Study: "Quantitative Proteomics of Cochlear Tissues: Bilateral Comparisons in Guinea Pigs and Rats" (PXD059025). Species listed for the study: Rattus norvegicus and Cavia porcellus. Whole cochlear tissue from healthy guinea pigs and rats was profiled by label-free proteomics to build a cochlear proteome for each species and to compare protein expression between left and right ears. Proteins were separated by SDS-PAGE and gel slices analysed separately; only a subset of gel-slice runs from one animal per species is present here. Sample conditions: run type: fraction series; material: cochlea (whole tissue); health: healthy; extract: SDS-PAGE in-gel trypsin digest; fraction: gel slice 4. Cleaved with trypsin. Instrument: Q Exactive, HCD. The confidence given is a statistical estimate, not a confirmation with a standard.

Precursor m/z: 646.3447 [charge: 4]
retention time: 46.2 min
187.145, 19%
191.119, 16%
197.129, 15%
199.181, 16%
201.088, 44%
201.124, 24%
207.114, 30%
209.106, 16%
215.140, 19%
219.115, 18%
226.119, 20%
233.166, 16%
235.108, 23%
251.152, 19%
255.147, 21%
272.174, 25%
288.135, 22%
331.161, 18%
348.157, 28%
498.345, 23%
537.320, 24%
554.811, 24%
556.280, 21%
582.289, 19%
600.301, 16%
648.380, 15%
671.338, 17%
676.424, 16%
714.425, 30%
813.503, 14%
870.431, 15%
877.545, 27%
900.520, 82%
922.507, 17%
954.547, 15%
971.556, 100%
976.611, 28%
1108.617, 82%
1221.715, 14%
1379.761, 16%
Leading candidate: SKDPATAQAWFSAIHASVSELLPR [very strong]
Modified residues: none | Chemical formula: C116H180N32O35 | Calculated monoisotopic mass: 2581.3289 Da | Mass error: +8.0 ppm | Backbone bonds with an ion: 12 of 23 | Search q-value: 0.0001 | Protein: Syntrophin beta 1 (SNTB1, H0V6C3) | Residues the ladder does not order: S1-D3, P4-T6, Q8-A9, W10-F11, S12-A13, S17-V18, S19-E20, P23-R24
Peaks accounted for:
mz,ion
272.174,y2+
498.345,y4+
714.425,y6+
900.520,y8+
971.556,y9+
1108.617,y10+
554.811,y10++
1221.715,y11+
1379.761,y13+
331.161,b3+
600.301,b6+
671.338,b7+
870.431,b9+
255.147,y2-NH3+
582.289,b6-H2O+
207.114,internal FS-CO
209.106,internal HA
235.108,internal FS
251.152,internal IH